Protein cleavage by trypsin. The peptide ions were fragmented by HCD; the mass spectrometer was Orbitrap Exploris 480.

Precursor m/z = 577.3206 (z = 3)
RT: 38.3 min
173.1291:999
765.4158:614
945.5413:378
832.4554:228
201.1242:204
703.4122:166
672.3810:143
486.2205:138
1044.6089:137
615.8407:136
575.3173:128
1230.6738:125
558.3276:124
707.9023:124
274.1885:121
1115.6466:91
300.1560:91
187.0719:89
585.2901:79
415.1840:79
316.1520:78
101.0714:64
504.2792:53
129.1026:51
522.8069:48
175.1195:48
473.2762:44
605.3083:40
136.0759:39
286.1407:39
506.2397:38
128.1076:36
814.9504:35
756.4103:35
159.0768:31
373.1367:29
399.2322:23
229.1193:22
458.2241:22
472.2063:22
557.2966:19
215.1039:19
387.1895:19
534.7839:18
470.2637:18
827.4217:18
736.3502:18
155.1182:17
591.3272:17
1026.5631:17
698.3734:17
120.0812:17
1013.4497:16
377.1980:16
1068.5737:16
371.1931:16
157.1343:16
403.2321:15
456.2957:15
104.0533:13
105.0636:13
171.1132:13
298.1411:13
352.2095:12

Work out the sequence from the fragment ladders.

Since the precursor at m/z 577.3206 has charge 3+, its neutral mass is 1728.940 Da.

Start at 19.018 (water plus a proton) and follow the y series from the C-terminus:
y1 175.1195: +156.1017 = R
y2 274.1885: +99.0690 = V
y3 403.2321: +129.0436 = E
y4 504.2792: +101.0471 = T
y5 575.3173: +71.0381 = A
y6 703.4122: +128.0949 = K
y7 832.4554: +129.0432 = E
y8 945.5413: +113.0859 = L/I
y9 1044.6089: +99.0676 = V
y10 1115.6466: +71.0377 = A
y11 1230.6738: +115.0272 = D
Remaining mass between the last y ion and MH+: 499.27 = an unassigned stretch

Take a proton (1.007) as the start and read the b series from the N-terminus:
b2 201.1242: +200.1169 = a gap consistent with L/I + S, or T + V
b3 316.1520: +115.0278 = D
b4 387.1895: +71.0375 = A

Given the precursor mass, the b ion at 387.1895 and the y ion at 1230.6738 break bonds that are 113.09 apart: L/I

Putting the steps together: {200.1169}DALDAVLEKATEVR. This is not a full sequence. Each L may be isoleucine.

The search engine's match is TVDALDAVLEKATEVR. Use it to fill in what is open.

The gap of 200.1169 is TV, calculated 200.116.
The whole peptide comes to 1728.926 Da, against 1728.940 measured.

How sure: near certain, 99%
Explained peaks:
a2	173.1291
y14²⁺	765.4158
y8	945.5413
y7	832.4554
b2	201.1242
y6	703.4122
y12²⁺	672.3810
y9	1044.6089
y11²⁺	615.8407
y5	575.3173
y11	1230.6738
y10²⁺	558.3276
y13²⁺	707.9023
y2	274.1885
y10	1115.6466
internal DAL	300.1560
internal DA	187.0719
internal DALD	415.1840
b3	316.1520
y4	504.2792
y9²⁺	522.8069
y1	175.1195
y8²⁺	473.2762
internal VDA	286.1407
y15²⁺	814.9504
y14-H2O²⁺	756.4103
internal DA-CO	159.0768
internal LD	229.1193
internal VD	215.1039
b4	387.1895
internal ALDA	371.1931
y3	403.2321
internal AV	171.1132
b3-H2O	298.1411
y6²⁺	352.2095